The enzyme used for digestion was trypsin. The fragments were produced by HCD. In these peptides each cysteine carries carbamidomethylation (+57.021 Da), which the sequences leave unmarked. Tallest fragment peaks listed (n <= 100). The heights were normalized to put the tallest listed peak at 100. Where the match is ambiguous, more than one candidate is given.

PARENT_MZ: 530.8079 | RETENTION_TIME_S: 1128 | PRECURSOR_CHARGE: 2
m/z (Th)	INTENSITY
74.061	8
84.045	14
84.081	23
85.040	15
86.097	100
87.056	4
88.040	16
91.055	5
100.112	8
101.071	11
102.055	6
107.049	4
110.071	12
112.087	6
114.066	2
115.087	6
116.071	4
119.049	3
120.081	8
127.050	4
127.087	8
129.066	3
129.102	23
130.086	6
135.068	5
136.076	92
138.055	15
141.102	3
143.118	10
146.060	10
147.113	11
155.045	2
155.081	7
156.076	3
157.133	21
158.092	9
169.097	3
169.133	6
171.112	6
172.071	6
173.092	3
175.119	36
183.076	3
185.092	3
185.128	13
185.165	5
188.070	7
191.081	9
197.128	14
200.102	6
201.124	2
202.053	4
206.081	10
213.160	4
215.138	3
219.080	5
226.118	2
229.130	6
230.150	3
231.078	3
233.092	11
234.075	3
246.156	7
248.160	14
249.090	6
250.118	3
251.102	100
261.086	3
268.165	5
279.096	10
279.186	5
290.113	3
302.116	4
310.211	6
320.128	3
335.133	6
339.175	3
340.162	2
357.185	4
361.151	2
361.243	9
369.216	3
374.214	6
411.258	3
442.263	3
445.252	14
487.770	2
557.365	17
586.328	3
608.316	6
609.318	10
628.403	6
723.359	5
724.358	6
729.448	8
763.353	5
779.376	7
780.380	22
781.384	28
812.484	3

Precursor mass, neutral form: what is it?
The m/z less the proton mass (1.00728), all multiplied by 2, is 1059.601 Da.

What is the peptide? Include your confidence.
IAM(ox)TAPVITK
Chance of being right: 0.99
Other candidates: none found

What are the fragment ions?
147.113 -> y1, 248.160 -> y2, 361.243 -> y3, 557.365 -> y5, 279.186 -> y5(2+), 628.403 -> y6, 729.448 -> y7, 185.128 -> b2, 129.102 -> y1-18, 130.086 -> y1-17, 230.150 -> y2-18, 812.484 -> y8-64, 268.165 -> b3-64, 369.216 -> b4-64, 157.133 -> a2, 302.116 -> AM(ox)T-18 internal, 310.211 -> PVI internal, 320.128 -> AM(ox)T internal, 411.258 -> PVIT internal, 74.061 -> Imm-T, 84.081 -> Imm-K-17, 86.097 -> Imm-L/I
Probably co-isolated: DYGNYAQAR, 2+, precursor 529.24. Ions: 175.119 -> y1, 246.156 -> y2, 279.096 -> b2, 374.214 -> y3, 445.252 -> y4, 608.316 -> y5, 779.376 -> y7